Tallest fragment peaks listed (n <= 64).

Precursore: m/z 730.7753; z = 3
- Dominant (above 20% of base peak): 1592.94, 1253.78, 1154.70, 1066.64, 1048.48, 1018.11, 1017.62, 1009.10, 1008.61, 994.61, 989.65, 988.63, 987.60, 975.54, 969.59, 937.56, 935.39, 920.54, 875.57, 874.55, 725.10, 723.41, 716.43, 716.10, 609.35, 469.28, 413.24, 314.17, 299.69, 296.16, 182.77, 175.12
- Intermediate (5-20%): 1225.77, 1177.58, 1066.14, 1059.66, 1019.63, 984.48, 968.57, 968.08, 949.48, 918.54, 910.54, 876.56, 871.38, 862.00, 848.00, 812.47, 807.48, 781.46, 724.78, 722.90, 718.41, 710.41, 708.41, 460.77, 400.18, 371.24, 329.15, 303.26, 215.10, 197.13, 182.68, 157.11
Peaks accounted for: 175.12: y(1) +R, 371.24: y(3) +PV, 299.69: y(5) 2+ +AR, 937.56: y(8) +PLE, 469.28: y(8) 2+, 718.41: y(13) 2+, 812.47: y(15) 2+ +TS, 862.00: y(16) 2+ +V, 918.54: y(17) 2+ +L, 968.08: y(18) 2+ +V, 1017.62: y(19) 2+ +V, 1154.70: b(11), 1253.78: b(12) +V, 1592.94: b(15) +PLE, 910.54: b(17) 2+ +AR, 1008.61: b(19) 2+ +PV, 157.11: y(1)-H2O, 920.54: y(8)-NH3, 460.77: y(8)-NH3 2+, 1009.10: y(19)-NH3 2+, 1225.77: a(12), 724.78: precursor-H2O 3+, 725.10: precursor-NH3 3+, 197.13: int. VP, 296.16: int. LEA-H2O, 314.17: int. LEA, 968.57: y(18) 2+ 13C
Plausible peptides: {"RVVLVTSGGTK[Propionyl]VPLEARPVR": 0.85}
Modifications: propionylation on K11
Bond coverage: 11 of 19
Measured neutral mass: 2189.304 Da

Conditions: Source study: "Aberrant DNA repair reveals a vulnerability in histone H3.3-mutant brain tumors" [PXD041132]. Source species: Homo sapiens. Total extracts run on SDS-PAGE; histone and SNAP-H3.3 bands excised, propionylated, trypsin digested, C8 StageTip cleaned; C18 nanoLC 50-min gradient, Q Exactive HF DDA top10. Experimental condition: strain: U2OS; material: cells (histone gel bands from total extract). The digest was prepared with trypsin. The instrument in this experiment was Q Exactive HF; ions were fragmented by HCD.